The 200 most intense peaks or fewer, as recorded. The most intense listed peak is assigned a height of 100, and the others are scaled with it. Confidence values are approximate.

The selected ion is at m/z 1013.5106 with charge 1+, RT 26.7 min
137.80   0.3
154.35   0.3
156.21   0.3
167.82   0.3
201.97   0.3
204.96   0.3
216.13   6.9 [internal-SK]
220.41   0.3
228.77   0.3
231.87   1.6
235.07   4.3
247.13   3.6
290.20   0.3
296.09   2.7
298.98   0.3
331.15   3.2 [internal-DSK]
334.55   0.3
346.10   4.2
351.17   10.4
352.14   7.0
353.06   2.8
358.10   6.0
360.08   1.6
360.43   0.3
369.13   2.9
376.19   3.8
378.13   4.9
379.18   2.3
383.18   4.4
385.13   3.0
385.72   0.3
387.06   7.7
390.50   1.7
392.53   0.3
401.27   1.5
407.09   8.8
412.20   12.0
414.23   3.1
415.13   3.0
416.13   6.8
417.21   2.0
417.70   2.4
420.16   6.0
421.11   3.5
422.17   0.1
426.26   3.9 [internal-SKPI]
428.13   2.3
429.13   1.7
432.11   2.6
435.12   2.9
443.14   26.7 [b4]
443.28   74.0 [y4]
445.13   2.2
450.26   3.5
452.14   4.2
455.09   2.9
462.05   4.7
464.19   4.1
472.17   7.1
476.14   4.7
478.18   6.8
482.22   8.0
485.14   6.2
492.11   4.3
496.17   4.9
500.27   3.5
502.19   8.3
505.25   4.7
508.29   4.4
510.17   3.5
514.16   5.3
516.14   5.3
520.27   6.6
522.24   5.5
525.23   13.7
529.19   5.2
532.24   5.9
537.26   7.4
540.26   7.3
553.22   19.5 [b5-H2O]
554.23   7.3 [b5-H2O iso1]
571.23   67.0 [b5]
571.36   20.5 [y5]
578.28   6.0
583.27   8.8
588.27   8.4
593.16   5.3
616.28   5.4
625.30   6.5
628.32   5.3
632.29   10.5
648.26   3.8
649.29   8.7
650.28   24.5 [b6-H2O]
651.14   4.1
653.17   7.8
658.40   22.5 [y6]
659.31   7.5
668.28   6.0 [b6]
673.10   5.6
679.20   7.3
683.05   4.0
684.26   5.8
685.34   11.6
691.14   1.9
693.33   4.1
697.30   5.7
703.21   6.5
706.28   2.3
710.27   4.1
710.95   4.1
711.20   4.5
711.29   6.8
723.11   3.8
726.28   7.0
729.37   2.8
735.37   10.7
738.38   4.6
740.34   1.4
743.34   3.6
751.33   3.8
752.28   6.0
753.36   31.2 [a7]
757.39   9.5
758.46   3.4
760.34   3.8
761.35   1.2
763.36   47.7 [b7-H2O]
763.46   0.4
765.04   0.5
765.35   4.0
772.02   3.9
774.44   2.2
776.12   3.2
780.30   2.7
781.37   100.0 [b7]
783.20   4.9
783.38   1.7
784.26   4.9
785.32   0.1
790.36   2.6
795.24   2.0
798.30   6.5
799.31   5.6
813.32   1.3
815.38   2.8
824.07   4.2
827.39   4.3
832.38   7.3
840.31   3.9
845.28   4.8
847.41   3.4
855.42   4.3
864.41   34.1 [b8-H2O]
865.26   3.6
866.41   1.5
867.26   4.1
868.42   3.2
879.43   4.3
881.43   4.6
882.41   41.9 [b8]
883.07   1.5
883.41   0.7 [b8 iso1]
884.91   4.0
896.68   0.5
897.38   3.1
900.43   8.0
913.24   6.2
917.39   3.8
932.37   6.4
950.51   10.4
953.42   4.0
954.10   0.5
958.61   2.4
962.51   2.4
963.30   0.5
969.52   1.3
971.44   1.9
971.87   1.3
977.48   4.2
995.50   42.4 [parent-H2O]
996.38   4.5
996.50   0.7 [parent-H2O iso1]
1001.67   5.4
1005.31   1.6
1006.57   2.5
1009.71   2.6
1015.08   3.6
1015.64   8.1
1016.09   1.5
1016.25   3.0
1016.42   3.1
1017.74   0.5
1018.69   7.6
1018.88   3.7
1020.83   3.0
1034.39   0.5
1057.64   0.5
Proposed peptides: {"(pyro)-QEDSKPITL": 0.99}
Mods: cyclisation to pyroglutamate on the N-terminus | Molecular formula: C44H72N10O17 | Calculated monoisotopic mass: 1012.5077 Da | Error: -4.3 ppm | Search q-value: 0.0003 | Protein's organism: Homo sapiens | Stretches of unproven order: Q1-D3
Probably co-isolated: TMDALTQAY [z=1] - y4 482.22, b5 532.24, b7 761.35, b8 832.38

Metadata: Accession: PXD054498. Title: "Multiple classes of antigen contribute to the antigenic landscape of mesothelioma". Sample from Homo sapiens. Conditions of this sample: material: pleural effusion cells; clinical group: epithelioid malignant pleural mesothelioma; extract: HLA class I peptides (W6/32 immunoprecipitation). The peptides were analyzed without enzymatic digestion. Source instrument: Bruker Daltonics timsTOF series.